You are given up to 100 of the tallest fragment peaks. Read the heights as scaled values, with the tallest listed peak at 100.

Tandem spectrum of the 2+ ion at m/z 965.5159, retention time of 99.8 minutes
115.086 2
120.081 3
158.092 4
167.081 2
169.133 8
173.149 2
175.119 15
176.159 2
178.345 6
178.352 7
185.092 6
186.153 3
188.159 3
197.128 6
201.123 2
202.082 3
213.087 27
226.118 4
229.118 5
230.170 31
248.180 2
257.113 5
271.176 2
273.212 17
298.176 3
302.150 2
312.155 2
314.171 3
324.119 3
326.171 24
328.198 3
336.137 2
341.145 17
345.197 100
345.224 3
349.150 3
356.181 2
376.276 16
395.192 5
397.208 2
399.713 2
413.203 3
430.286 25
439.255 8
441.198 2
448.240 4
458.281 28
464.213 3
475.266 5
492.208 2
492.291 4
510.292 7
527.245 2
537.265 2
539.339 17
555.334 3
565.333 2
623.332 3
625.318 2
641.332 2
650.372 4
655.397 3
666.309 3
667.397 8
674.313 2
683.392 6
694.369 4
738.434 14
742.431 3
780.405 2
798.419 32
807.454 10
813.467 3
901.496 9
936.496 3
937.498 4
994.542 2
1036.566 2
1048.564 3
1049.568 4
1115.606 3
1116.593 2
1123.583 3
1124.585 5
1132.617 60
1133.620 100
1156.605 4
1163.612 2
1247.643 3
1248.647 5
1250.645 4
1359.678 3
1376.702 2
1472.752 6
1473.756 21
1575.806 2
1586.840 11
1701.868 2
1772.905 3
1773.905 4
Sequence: [+229.1629]-DLPQDPVELAMFGLR
Est. probability: 99%
Close rivals: none close
Calculated mass: 1929.0233 Da; Matched intensity: 51%; Bonds covered: 12 of 14; Source protein: Evolutionarily conserved signaling intermediate in Toll pathway, mitochondrial (ECSIT, Q9BQ95); Location: 218-232; Residues whose order the peaks leave open: P6-V7, G13-L14
Assignments: 120.081 (immonium F), 158.092 (y1-NH3), 175.119 (y1), 230.170 (cleaved tag), 271.176 (y2-NH3), 312.155 (DPV internal), 314.171 (ELA internal), 326.171 (PVE internal), 328.198 (y3-NH3), 336.137 (MFG internal), 341.145 (PQD internal), 345.197 (b1), 345.224 (y3), 430.286 (a2), 439.255 (PVEL internal), 441.198 (DPVE internal), 458.281 (b2), 475.266 (y4-NH3), 492.291 (y4), 510.292 (PVELA internal), 537.265 (PQDPV internal), 555.334 (b3), 623.332 (y5), 641.332 (PVELAM internal), 655.397 (a4), 666.309 (PQDPVE internal), 683.392 (b4), 694.369 (y6), 780.405 (b5-H2O), 798.419 (b5), 807.454 (y7), 936.496 (y8), 994.542 (b7), 1123.583 (b8), 1132.617 (y10), 1247.643 (y11), 1472.752 (y13)

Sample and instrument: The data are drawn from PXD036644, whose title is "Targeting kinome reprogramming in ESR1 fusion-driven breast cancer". The study's record names Homo sapiens and Mus musculus. Conditions of this sample: material: patient-derived xenograft tumor; clinical group: ER-positive breast cancer; fraction: 04. Proteins were proteolysed with trypsin. The fragmentation method was HCD, and the measurements were made on LTQ Orbitrap.